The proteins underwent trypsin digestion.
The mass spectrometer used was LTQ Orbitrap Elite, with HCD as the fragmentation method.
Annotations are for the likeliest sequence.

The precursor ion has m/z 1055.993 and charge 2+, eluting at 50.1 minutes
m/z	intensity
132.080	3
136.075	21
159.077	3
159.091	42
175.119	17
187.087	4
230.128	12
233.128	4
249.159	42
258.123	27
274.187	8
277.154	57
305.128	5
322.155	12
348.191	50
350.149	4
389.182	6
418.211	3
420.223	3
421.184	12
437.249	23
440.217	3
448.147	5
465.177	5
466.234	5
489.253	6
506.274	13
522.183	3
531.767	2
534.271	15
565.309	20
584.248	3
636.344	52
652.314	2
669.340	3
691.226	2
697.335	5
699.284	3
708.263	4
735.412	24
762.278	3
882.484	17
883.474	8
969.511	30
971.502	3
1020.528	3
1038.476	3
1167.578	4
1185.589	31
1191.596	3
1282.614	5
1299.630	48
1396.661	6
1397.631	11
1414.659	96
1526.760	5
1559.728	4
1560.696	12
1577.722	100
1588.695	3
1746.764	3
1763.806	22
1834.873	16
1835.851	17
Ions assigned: 175.12 -> y1, 274.19 -> y2, 437.25 -> y3, 565.31 -> y4, 636.34 -> y5, 735.41 -> y6, 882.48 -> y7, 969.51 -> y8, 1185.59 -> y10, 1299.63 -> y11, 1414.66 -> y12, 1577.72 -> y13, 1763.81 -> y14, 277.15 -> b2, 348.19 -> b3, 534.27 -> b4, 697.34 -> b5, 420.22 -> y3-NH3, 1167.58 -> y10-H2O, 1282.61 -> y11-NH3, 1397.63 -> y12-NH3, 1560.70 -> y13-NH3, 1746.76 -> y14-NH3, 249.16 -> a2, 506.27 -> a4, 669.34 -> a5, 230.13 -> internal-AW-CO, 258.12 -> internal-AW, 322.16 -> internal-WY-CO, 350.15 -> internal-WY, 421.18 -> internal-YAW, 465.18 -> internal-WYD, 522.18 -> internal-YDNE, 584.25 -> internal-YAWY, 136.08 -> imm(Y), 159.09 -> imm(W)
Peptide candidates:
1) LYAWYDNESSFVAQYVR [99%]
Modified residues: none | Molecular formula: C99H135N23O29 | Theoretical neutral mass: 2109.9796 Da | Cleavages seen: 14 of 16 | Observed mass: 2109.971 Da | Order not fixed by the main ion series: L1-Y2, E8-S9